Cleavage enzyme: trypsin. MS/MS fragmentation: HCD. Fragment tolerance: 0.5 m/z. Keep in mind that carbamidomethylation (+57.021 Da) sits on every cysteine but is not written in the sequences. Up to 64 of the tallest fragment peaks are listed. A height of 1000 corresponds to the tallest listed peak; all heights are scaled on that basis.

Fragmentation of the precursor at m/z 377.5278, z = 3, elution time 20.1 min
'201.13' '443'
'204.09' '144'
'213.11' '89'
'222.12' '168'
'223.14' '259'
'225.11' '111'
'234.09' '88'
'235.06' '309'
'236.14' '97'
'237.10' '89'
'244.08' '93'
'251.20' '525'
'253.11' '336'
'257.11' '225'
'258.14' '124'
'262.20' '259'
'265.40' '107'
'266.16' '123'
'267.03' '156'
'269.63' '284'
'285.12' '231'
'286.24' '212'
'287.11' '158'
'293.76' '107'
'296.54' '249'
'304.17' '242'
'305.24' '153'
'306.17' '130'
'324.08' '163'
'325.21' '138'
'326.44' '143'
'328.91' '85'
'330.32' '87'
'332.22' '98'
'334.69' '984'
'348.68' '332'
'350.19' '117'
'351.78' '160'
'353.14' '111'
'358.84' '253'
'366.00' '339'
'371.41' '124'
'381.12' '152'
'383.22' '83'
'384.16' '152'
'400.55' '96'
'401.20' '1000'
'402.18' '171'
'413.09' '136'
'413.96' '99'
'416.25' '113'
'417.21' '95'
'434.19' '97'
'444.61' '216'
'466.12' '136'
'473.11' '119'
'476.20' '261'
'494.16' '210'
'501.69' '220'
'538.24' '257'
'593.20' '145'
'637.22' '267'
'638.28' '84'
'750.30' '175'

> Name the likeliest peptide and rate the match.
GADHIVHPER (secure, 99%)

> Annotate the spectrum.
304.17: y2+ | 401.20: y3+ | 201.13: y3++ | 538.24: y4+ | 637.22: y5+ | 750.30: y6+ | 251.20: y6+++ | 501.69: y8++ | 244.08: b3+ | 381.12: b4+ | 494.16: b5+ | 593.20: b6+ | 366.00: b7++ | 384.16: y3-NH3+ | 402.18: y3+ M+1 | 638.28: y5+ M+1

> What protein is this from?
Ktr system potassium uptake protein C (ktrC, P39760), residues 113 to 122.

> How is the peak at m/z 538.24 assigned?
m/z 538.24 is y4+: the last 4 residues (HPER), charge 1+.

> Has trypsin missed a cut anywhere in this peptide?
No missed sites.

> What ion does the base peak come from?
It is y3+ at m/z 401.20: the last 3 residues (PER), charge 1+.